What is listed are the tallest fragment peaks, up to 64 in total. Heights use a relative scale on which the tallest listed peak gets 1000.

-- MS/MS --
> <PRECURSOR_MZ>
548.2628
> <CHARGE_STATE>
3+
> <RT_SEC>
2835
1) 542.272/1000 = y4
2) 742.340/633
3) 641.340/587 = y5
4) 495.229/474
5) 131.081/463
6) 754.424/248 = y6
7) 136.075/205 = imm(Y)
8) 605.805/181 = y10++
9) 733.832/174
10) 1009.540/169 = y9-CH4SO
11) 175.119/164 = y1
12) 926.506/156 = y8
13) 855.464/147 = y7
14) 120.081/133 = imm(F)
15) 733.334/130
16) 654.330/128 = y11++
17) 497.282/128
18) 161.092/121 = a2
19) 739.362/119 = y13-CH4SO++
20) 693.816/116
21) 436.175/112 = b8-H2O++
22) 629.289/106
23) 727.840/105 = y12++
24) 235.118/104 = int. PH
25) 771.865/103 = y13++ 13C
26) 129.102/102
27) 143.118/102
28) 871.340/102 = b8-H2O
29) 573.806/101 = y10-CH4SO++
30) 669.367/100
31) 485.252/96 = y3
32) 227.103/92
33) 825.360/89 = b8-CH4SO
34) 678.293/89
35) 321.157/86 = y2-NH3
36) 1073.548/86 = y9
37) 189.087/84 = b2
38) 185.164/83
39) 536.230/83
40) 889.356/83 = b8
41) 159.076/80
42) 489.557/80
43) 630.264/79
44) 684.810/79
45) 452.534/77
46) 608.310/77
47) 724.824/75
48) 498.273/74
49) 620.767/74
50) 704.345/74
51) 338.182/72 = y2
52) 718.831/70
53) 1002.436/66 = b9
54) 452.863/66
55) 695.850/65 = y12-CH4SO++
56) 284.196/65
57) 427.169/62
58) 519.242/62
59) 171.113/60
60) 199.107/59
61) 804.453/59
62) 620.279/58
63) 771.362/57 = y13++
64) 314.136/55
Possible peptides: {"TSM(ox)PHM(ox)ATLVGFYR": "99%"}
Error: +1.4 ppm
Share of listed intensity explained: 53%
Cleavages seen: 13 of 13
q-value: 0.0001
Protein match: N-acetyltransferase domain-containing protein (KIW84_023260, A0A9D4YGZ8)
Taxon: Pisum sativum
Order not fixed by the main ion series: none

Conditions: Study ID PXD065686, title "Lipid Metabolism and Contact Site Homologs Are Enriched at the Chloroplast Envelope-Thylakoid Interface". The sample derives from Lathyrus oleraceus. Conditions of this sample: material: chloroplast membrane fraction; extract: sucrose gradient membrane fraction, in-gel tryptic digest. Proteolysis was carried out with trypsin. What were the spectra measured on? Orbitrap Eclipse.